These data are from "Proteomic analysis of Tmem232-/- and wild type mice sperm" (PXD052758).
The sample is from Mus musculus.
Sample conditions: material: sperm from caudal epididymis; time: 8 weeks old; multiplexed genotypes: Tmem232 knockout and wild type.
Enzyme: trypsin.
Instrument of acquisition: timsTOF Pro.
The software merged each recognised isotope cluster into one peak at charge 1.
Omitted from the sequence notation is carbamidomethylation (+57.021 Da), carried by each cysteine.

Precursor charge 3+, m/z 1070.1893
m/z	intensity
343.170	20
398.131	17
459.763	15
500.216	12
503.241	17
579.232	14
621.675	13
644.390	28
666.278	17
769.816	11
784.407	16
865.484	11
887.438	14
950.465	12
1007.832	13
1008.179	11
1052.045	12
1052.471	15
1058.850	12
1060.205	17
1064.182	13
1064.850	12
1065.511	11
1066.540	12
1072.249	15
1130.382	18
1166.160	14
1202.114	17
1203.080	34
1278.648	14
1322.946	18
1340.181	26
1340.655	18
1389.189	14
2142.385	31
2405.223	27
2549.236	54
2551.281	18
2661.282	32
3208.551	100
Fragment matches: y8++ = 459.763, y6+ = 644.390, p-H2O+++ = 1064.182, y21++ = 1202.114, y24++ = 1389.189, y23-NH3+ = 2661.282, p+ = 3208.551
Ranked matches:
- GMGWVQFSSQEELQNALQQEHHIIDGVK (60%)
- other (40%)
Neutral mass: 3207.546 Da